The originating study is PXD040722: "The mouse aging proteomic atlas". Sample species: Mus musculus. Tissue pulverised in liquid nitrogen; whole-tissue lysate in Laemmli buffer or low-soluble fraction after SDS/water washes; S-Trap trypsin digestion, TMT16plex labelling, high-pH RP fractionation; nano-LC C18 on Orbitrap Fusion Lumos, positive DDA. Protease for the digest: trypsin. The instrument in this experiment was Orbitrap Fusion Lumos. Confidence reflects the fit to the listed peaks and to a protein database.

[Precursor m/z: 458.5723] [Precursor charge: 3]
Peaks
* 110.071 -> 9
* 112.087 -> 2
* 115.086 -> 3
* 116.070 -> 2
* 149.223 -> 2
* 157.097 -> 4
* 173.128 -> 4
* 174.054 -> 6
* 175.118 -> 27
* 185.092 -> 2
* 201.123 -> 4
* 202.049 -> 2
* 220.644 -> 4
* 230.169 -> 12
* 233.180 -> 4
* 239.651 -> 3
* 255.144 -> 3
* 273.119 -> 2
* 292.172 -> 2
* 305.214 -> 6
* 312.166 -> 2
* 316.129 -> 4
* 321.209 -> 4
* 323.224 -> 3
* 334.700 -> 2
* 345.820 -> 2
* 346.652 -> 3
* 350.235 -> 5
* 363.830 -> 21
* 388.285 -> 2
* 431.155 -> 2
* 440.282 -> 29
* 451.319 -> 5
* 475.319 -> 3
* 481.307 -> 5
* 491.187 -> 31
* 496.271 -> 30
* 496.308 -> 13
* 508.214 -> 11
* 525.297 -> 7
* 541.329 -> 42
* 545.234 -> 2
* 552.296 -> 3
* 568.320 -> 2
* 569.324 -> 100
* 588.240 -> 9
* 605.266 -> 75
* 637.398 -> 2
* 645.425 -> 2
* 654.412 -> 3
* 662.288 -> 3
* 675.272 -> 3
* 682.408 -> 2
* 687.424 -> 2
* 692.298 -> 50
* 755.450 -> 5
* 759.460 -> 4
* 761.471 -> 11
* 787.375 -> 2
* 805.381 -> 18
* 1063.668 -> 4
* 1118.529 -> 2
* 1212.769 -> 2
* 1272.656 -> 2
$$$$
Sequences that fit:
* [TMTpro]-TYISPW[Dioxidation]DR (90%)
Mods: a TMTpro tag on the N-terminus and dioxidation on W6 | Chemical formula: C56[13C]7H93N13[15N]2O19 | Calculated mass: 1372.6948 Da | Mass error: +0.2 ppm | Bonds covered: 5 of 7 | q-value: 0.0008 | From protein: Myozenin-1 (Myoz1, Q9JK37) | Precursor neutral mass: 1372.695 Da | Stretches of unproven order: T1-Y2, W6-D7
Identified fragments: 112.087 imm. R-NH3, 157.097 internal-SP-CO, 173.128 internal-IS-CO, 175.118 y1, 185.092 internal-SP, 201.123 internal-IS, 273.119 y2-NH3, 305.214 whole tag, 316.129 internal-PW[Dioxidation], 346.652 y5 2+, 431.155 internal-PW[Dioxidation]D, 491.187 y3-NH3, 508.214 y3, 541.329 a2, 569.324 b2, 588.240 y4-NH3, 605.266 y4, 654.412 a3, 675.272 y5-NH3, 682.408 b3, 692.298 y5, 787.375 y6-H2O, 805.381 y6